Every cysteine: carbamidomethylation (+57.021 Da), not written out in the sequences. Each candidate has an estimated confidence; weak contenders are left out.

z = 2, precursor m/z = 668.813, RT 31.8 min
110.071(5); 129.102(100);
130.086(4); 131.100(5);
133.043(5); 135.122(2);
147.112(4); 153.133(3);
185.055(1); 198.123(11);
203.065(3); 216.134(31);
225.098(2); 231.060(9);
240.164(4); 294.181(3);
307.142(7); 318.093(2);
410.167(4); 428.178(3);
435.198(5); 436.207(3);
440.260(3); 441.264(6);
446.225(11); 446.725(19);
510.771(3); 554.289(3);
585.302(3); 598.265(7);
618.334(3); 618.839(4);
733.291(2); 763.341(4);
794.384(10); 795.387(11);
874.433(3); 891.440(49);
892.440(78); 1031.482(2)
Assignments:
ion	m/z
y1	147.112
y2	307.142
y4	435.198
y5	598.265
y7	794.384
y8	891.440
y8++	446.225
b2	231.060
b3	318.093
y1-H2O	129.102
y1-NH3	130.086
b4-H2O	428.178
a2	203.065
internal PPV	294.181
internal PPVYGA	585.302
imm C(cam)	133.043
Proposed peptide: DDSKPPVYGACK
Chance of being right: 99%
Could also be: n/a
Bond coverage: 8 of 11
Protein: Fumarylacetoacetase (FAH, P16930)
Precursor neutral mass: 1335.611 Da

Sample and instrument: organism=Homo sapiens. Recorded for this sample: strain: HCA2-hTert; material: primary fibroblasts; genotype: ATG7 knockout; treatment: heavy SILAC labeling (13C6 Arg, 13C6 Lys); time: 6 days of labeling; medium: SILAC MEM with 15% dialyzed FBS; setting: confluent quiescent culture. Fragmentation = HCD.